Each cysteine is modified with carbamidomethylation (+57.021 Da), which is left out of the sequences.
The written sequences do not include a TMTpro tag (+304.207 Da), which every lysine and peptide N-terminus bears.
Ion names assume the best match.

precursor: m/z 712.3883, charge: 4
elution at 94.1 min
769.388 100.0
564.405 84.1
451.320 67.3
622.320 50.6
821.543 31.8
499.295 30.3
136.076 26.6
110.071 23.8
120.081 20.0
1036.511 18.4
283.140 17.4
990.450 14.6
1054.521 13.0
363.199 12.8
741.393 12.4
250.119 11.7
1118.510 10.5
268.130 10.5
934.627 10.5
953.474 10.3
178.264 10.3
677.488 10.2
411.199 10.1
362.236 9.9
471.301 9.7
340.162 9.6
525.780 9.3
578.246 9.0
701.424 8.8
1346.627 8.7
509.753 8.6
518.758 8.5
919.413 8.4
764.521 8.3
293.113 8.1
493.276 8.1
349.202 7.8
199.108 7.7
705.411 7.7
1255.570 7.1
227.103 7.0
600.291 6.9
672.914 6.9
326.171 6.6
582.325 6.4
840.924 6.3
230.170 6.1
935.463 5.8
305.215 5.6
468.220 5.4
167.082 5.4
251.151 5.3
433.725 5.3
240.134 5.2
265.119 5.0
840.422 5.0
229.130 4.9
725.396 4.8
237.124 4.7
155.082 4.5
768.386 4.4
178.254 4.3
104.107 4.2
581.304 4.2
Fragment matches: {"451.320": "y1 +K", "564.405": "y2 +L", "677.488": "y3 +I", "764.521": "y4 +S", "821.543": "y5 +G", "934.627": "y6 +L", "672.914": "y10++", "701.424": "y11++ +G", "362.236": "b1 +G", "493.276": "b2 +M", "622.320": "b3 +E", "769.388": "b4 +F", "953.474": "b6 +PS", "1054.521": "b7 +T", "1346.627": "b9 +YE", "935.463": "b6-H2O", "1036.511": "b7-H2O", "741.393": "a4", "155.082": "int GP", "237.124": "int TY-CO", "265.119": "int TY", "283.140": "int PGQ", "293.113": "int YE", "340.162": "int GPGQ", "411.199": "int PGQQ", "578.246": "int PSTYE", "581.304": "int PGQQLG", "120.081": "immonium F", "136.076": "immonium Y", "305.215": "intact tag"}
Best hit: GMEFPSTYEVGPGQQLGSILK
Posterior probability: 0.99
Lower-ranked matches: n/a
PTMs: only the fixed ones
Explained intensity: 67%
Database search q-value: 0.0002
Precursor neutral mass: 2845.524 Da

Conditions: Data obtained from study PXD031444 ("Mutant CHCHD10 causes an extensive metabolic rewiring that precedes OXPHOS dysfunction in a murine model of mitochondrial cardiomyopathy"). Sample origin: Mus musculus. Experimental condition: material: heart. The digest was prepared with trypsin. Tandem mass spectra were obtained on Orbitrap Fusion Lumos by means of HCD fragmentation.